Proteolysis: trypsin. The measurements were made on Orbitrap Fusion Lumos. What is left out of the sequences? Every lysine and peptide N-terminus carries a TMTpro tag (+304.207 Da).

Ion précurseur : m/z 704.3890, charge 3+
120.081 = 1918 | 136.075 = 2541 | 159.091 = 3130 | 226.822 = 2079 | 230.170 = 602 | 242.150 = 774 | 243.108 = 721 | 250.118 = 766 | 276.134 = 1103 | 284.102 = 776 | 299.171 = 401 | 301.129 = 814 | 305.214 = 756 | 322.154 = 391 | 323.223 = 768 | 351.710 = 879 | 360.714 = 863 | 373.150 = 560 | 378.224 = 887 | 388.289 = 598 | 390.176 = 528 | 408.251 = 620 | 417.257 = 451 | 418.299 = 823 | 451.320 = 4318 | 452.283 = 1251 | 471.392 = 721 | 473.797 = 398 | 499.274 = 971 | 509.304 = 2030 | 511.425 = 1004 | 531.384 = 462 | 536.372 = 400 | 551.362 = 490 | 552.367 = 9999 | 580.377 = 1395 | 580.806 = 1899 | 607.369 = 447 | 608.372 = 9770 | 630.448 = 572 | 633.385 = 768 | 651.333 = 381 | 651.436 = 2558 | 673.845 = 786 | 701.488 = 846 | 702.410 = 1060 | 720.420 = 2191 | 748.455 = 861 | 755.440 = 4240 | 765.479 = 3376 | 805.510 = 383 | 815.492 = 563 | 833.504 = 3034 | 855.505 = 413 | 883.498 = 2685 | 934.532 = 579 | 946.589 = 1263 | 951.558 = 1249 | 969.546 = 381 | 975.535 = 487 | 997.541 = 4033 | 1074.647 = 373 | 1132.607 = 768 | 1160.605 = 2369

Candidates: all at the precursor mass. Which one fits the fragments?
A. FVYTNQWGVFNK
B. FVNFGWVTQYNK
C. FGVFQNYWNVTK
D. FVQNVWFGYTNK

Final answer: C, FGVFQNYWNVTK. Matching the b and y ions to the spectrum gives 3 for A, 3 for B, 12 for C and 3 for D.

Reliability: almost certain
Peak identities:
- y1, 451.32
- y2, 552.37
- y3, 651.44
- y4, 765.48
- y5, 951.56
- b1, 452.28
- b2, 509.30
- b3, 608.37
- b4, 755.44
- b5, 883.50
- b6, 997.54
- b7, 1160.61
- y4-17, 748.46
- y5-17, 934.53
- a3, 580.38
- a5, 855.51
- a6, 969.55
- a7, 1132.61
- int QN, 243.11
- int FQ, 276.13
- int WN, 301.13
- int FQN, 390.18
- F immonium, 120.08
- Y immonium, 136.08
- W immonium, 159.09
- intact tag, 305.21